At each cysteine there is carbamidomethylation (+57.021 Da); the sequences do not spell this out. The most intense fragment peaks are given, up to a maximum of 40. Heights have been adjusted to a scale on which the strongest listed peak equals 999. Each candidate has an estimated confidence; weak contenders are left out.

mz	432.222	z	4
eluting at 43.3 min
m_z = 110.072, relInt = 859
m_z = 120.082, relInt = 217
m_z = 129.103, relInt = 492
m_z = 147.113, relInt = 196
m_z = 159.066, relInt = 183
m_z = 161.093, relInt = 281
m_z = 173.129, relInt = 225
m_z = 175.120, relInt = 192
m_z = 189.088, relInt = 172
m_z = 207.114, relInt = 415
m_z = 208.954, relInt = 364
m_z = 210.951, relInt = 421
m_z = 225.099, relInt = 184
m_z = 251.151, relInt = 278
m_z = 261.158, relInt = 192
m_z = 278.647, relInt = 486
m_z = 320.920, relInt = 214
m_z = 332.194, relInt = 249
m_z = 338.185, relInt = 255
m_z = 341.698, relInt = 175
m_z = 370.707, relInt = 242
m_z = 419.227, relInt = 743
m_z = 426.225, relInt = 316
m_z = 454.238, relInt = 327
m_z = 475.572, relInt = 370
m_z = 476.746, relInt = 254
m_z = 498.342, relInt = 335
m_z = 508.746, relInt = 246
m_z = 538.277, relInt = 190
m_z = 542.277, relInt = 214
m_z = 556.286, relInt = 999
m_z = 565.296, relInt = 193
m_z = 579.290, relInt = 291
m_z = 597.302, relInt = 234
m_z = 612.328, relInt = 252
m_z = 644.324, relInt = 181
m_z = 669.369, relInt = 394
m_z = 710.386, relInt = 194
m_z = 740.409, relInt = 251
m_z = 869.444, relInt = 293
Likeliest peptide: TSLHSALM[Oxidation]EAIHSAGGK
Confidence: 99%
Mods: oxidation on M8; Chemical formula: C72H120N22O25S; Bond coverage: 14 of 16; Source protein: Protein cordon-bleu (COBL, O75128); Organism: Homo sapiens; Observed mass: 1724.859 Da; Order taken from the database: S5-A6
Fragment assignments:
m_z = 110.072, relInt = 859, id = imm(H)
m_z = 120.082, relInt = 217, id = ?
m_z = 129.103, relInt = 492, id = y1-H2O
m_z = 147.113, relInt = 196, id = y1
m_z = 159.066, relInt = 183, id = ?
m_z = 161.093, relInt = 281, id = a2
m_z = 173.129, relInt = 225, id = ?
m_z = 175.120, relInt = 192, id = ?
m_z = 189.088, relInt = 172, id = b2
m_z = 207.114, relInt = 415, id = ?
m_z = 208.954, relInt = 364, id = ?
m_z = 210.951, relInt = 421, id = ?
m_z = 225.099, relInt = 184, id = internal HS
m_z = 251.151, relInt = 278, id = internal LH
m_z = 261.158, relInt = 192, id = y3
m_z = 278.647, relInt = 486, id = y6²⁺
m_z = 320.920, relInt = 214, id = ?
m_z = 332.194, relInt = 249, id = y4
m_z = 338.185, relInt = 255, id = internal SLH
m_z = 341.698, relInt = 175, id = ?
m_z = 370.707, relInt = 242, id = y8²⁺
m_z = 419.227, relInt = 743, id = y5
m_z = 426.225, relInt = 316, id = y9-H2O²⁺
m_z = 454.238, relInt = 327, id = ?
m_z = 475.572, relInt = 370, id = y14³⁺
m_z = 476.746, relInt = 254, id = y10-CH4SO²⁺
m_z = 498.342, relInt = 335, id = ?
m_z = 508.746, relInt = 246, id = y10²⁺
m_z = 538.277, relInt = 190, id = y6-H2O
m_z = 542.277, relInt = 214, id = y16³⁺
m_z = 556.286, relInt = 999, id = y6
m_z = 565.296, relInt = 193, id = ?
m_z = 579.290, relInt = 291, id = b6-H2O
m_z = 597.302, relInt = 234, id = b6
m_z = 612.328, relInt = 252, id = y13-CH4SO²⁺
m_z = 644.324, relInt = 181, id = y13²⁺
m_z = 669.369, relInt = 394, id = y7
m_z = 710.386, relInt = 194, id = b7
m_z = 740.409, relInt = 251, id = y8
m_z = 869.444, relInt = 293, id = y9

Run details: Species of origin: Homo sapiens. Fragmentation was carried out by HCD.